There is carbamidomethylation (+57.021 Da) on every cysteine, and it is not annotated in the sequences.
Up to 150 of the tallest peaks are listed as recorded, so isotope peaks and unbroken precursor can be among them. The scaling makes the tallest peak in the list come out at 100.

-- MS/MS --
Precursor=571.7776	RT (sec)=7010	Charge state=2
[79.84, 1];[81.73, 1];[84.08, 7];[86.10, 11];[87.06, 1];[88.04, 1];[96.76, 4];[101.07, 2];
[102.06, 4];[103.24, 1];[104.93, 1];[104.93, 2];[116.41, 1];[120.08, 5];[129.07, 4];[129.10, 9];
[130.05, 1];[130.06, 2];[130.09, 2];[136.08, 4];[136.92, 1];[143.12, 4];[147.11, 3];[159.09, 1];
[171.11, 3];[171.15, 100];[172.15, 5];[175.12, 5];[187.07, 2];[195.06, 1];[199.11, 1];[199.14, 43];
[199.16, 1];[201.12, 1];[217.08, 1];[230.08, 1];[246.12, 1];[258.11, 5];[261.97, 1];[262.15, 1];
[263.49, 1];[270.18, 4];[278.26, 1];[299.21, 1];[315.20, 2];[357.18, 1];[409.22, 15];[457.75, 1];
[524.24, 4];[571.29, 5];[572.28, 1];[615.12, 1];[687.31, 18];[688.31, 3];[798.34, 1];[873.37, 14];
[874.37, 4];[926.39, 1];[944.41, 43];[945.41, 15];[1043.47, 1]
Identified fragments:
* 175.12 = y1 +R
* 262.15 = y2 +S
* 409.22 = y3 +F
* 524.24 = y4 +D
* 687.31 = y5 +Y
* 873.37 = y7 +GE
* 944.41 = y8 +A
* 199.14 = b2 +VV
* 270.18 = b3 +A
* 798.34 = y6-H2O
* 926.39 = y8-H2O
* 171.15 = a2
* 101.07 = internal AG-CO
* 129.07 = internal AG
* 143.12 = internal VA-CO
* 171.11 = internal VA
* 187.07 = internal GE
* 258.11 = internal AGE
* 357.18 = internal VAGE
* 88.04 = immonium D
* 102.06 = immonium E
* 120.08 = immonium F
* 136.08 = immonium Y
* 172.15 = a2 M+1
* 688.31 = y5 M+1
* 874.37 = y7 M+1
* 945.41 = y8 M+1
Hits:
#1 VVAGEYDFSR [0.99]
Molecular formula: C51H75N13O17; Theoretical neutral mass: 1141.5404 Da; Precursor mass error: +0.2 ppm; Cleavages seen: 7 of 9; Stretches of unproven order: G4-E5

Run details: Sample: Trichoplax sp. H2. Recorded for this sample: material: whole animals. Digestion: trypsin. Instrument: Q Exactive, HCD.